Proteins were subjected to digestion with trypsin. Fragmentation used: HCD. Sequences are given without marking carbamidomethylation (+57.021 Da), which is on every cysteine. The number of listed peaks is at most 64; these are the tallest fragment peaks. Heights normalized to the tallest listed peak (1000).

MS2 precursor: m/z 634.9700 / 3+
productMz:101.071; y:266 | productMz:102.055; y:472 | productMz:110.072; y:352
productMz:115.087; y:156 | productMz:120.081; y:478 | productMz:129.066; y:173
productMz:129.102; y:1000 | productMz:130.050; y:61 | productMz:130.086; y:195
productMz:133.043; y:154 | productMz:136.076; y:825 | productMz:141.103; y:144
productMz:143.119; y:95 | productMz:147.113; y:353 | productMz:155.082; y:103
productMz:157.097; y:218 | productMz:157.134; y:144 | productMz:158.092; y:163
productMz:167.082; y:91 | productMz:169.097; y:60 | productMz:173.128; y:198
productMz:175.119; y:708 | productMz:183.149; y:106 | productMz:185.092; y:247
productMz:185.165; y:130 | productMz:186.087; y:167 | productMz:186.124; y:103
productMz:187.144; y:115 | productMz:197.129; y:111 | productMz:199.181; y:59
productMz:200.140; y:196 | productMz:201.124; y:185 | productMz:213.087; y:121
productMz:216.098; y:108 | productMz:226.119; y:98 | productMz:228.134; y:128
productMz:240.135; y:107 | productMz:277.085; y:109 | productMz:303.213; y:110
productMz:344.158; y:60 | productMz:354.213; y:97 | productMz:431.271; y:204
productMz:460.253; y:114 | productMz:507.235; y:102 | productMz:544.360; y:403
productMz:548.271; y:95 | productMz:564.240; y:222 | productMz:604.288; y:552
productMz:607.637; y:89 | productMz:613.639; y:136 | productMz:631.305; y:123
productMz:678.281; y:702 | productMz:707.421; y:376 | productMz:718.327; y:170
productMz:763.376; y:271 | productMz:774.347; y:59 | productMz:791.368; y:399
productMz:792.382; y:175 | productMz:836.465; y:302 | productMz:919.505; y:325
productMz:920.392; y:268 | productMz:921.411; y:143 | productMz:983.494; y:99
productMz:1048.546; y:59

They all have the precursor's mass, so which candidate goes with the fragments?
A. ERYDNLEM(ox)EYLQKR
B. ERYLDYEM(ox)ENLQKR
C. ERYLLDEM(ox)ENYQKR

Candidate A: ERYDNLEM(ox)EYLQKR.

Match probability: 0.99
Peak identities: 101.071 (Imm-Q) | 102.055 (a1) | 136.076 (Imm-Y) | 158.092 (y1-17) | 175.119 (y1) | 303.213 (y2) | 354.213 (y5^2) | 431.271 (y3) | 544.360 (y4) | 564.240 (b4) | 613.639 (precursor-64^3) | 678.281 (b5) | 707.421 (y5) | 763.376 (a6) | 774.347 (b6-17) | 791.368 (b6) | 836.465 (y6) | 983.494 (y7) | 1048.546 (y8-64)